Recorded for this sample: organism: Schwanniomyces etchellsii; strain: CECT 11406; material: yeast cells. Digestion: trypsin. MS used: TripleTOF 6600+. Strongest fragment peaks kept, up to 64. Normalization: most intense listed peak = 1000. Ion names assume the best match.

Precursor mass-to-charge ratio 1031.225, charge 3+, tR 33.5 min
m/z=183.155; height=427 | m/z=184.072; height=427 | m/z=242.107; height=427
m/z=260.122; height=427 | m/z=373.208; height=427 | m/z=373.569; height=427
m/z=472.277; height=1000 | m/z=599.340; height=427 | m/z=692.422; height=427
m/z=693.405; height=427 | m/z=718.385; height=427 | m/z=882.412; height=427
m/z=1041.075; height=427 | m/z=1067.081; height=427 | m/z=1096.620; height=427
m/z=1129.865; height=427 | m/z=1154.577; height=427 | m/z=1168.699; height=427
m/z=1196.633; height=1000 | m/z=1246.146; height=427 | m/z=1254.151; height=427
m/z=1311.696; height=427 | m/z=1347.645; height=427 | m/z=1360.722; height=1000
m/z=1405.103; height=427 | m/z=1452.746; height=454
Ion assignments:
692.42 → y6
1096.62 → y10
1067.08 → y20++
1196.63 → y23++
1254.15 → y24++
260.12 → b3
373.21 → b4
472.28 → b5
1452.75 → b15
Best match: TTGIVLDSGDGVTHVVPIYAGFSLPHGILR, 90%
Formula: C141H223N37O41; Share of listed intensity explained: 39%; Bonds covered: 9 of 29; Precursor neutral mass: 3090.653 Da